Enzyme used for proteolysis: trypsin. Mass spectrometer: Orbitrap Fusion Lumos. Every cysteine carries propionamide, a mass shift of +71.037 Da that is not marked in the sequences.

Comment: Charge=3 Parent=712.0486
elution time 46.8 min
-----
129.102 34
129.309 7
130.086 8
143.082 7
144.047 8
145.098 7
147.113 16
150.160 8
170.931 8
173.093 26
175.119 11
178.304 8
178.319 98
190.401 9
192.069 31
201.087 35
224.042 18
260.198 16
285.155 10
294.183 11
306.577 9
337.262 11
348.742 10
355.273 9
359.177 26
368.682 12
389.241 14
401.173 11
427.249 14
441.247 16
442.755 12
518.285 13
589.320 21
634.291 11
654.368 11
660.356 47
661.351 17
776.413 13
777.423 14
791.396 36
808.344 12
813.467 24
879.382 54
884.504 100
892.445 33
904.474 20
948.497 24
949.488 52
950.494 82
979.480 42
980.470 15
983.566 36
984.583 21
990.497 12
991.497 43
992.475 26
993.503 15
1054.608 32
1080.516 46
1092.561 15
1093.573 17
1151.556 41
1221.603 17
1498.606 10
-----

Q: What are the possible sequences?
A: KIIVACGGAVATSTMAAEEIK
Confidence in the match: 99%

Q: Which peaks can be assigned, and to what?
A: y1 147.11, y2 260.20, y3 389.24, y4 518.29, y5 589.32, y6 660.36, y7 791.40, y8 892.45, y9 979.48, y10 1080.52, y11 1151.56, b3 355.27, b8 813.47, b9 884.50, b9++ 442.76, b10 983.57, b11 1054.61, y1-H2O 129.10, y1-NH3 130.09, b3-H2O 337.26, int(GGAV) 285.16

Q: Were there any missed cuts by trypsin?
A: 1 missed: after K1.

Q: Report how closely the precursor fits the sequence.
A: Theoretical m/z = 712.0464, thus error = +3.1 ppm.

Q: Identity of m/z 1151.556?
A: For m/z 1151.556, the assignment is y11: the last 11 residues (ATSTMAAEEIK), charge 1+.

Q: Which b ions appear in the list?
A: b3, b8, b9, b10 and b11.